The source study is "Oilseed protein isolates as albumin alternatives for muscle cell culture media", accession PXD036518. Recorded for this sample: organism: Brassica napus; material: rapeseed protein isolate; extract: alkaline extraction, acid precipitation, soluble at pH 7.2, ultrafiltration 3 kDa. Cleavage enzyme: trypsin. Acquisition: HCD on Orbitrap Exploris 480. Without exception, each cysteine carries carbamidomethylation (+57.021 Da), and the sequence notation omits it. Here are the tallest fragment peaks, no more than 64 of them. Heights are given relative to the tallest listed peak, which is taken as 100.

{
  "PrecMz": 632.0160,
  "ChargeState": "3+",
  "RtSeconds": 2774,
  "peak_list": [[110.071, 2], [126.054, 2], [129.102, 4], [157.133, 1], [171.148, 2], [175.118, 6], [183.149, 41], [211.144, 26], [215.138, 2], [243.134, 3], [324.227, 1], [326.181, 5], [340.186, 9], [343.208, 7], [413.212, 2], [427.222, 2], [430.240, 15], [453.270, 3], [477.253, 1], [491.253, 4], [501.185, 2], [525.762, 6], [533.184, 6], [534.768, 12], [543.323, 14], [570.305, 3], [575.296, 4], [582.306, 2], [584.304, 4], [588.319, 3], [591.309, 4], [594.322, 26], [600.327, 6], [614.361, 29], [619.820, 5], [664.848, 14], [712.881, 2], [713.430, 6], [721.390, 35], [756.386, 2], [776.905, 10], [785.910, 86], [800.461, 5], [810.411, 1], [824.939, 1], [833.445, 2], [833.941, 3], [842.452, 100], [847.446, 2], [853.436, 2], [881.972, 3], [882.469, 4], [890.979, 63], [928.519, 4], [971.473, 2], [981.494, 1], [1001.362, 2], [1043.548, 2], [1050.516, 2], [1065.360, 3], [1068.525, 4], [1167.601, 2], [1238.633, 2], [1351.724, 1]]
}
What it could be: {"IPLELERDQSVALSPAR": "99%"}
Molecular formula: C82H140N24O27; Theoretical neutral mass: 1893.0320 Da; Error: -3.1 ppm; Cleavages seen: 16 of 16; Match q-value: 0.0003; Neutral mass: 1893.026 Da; Order not shown by the fragments: none
Ions assigned:
m/z 175.118: y1+
m/z 343.208: y3+
m/z 430.240: y4+
m/z 543.323: y5+
m/z 614.361: y6+
m/z 713.430: y7+
m/z 800.461: y8+
m/z 928.519: y9+
m/z 1043.548: y10+
m/z 600.327: y11++
m/z 664.848: y12++
m/z 721.390: y13++
m/z 785.910: y14++
m/z 842.452: y15++
m/z 890.979: y16++
m/z 594.322: y16+++
m/z 211.144: b2+
m/z 324.227: b3+
m/z 453.270: b4+
m/z 591.309: b10++
m/z 1351.724: b12+
m/z 824.939: b15++
m/z 326.181: y3-NH3+
m/z 413.212: y4-NH3+
m/z 712.881: y13-NH3++
m/z 776.905: y14-H2O++
m/z 833.445: y15-H2O++
m/z 833.941: y15-NH3++
m/z 881.972: y16-H2O++
m/z 882.469: y16-NH3++
m/z 582.306: b10-H2O++
m/z 183.149: a2+
m/z 215.138: LE-CO internal
m/z 243.134: LE internal
m/z 340.186: PLE internal